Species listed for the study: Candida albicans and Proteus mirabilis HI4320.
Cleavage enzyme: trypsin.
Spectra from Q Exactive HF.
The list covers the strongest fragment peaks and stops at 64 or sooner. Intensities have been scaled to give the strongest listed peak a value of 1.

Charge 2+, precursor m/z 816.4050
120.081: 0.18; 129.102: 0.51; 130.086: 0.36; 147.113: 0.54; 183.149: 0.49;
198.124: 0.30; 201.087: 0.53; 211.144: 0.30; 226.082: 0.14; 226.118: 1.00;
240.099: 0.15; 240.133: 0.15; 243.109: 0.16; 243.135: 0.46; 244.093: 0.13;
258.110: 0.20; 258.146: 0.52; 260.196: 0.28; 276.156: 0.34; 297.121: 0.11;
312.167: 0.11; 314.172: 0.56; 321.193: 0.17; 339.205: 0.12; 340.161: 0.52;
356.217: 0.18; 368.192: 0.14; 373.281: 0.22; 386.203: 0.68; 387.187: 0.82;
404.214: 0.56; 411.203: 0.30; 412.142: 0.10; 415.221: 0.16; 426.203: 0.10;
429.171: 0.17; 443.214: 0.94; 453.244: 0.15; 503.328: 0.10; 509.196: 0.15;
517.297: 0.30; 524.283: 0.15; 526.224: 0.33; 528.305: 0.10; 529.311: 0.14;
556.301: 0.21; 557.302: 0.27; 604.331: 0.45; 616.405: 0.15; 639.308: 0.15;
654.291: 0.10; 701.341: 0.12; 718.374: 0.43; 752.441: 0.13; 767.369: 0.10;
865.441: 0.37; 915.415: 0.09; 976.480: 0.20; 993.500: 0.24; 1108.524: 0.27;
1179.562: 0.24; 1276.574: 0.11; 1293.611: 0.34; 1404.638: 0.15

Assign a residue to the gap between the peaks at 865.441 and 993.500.
The gap equals 128.059 and corresponds to glutamine (Q), which has a residue mass of 128.059.

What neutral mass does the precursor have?
Evaluating 2 × (m/z − 1.00728) gives 1630.795 Da.

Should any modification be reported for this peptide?
No, none to report.

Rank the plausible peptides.
LPQNADQFNSIQEK
Conf.: very high, 99%

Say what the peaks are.
  147.113 y1
  276.156 y2
  404.214 y3
  517.297 y4
  604.331 y5
  718.374 y6
  865.441 y7
  993.500 y8
  1108.524 y9
  1179.562 y10
  1293.611 y11
  211.144 b2
  339.205 b3
  453.244 b4
  524.283 b5
  639.308 b6
  767.369 b7
  129.102 y1-H2O
  130.086 y1-NH3
  258.146 y2-H2O
  386.203 y3-H2O
  387.187 y3-NH3
  701.341 y6-NH3
  976.480 y8-NH3
  1276.574 y11-NH3
  1404.638 y12-NH3
  321.193 b3-H2O
  183.149 a2
  198.124 internal-PQ-CO
  226.118 internal-PQ
  240.099 internal-QE-H2O
  243.109 internal-QN
  244.093 internal-DQ
  258.110 internal-QE
  340.161 internal-PQN
  429.171 internal-QNAD
  526.224 internal-PQNAD
  120.081 imm. F

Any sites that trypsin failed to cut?
No site was missed.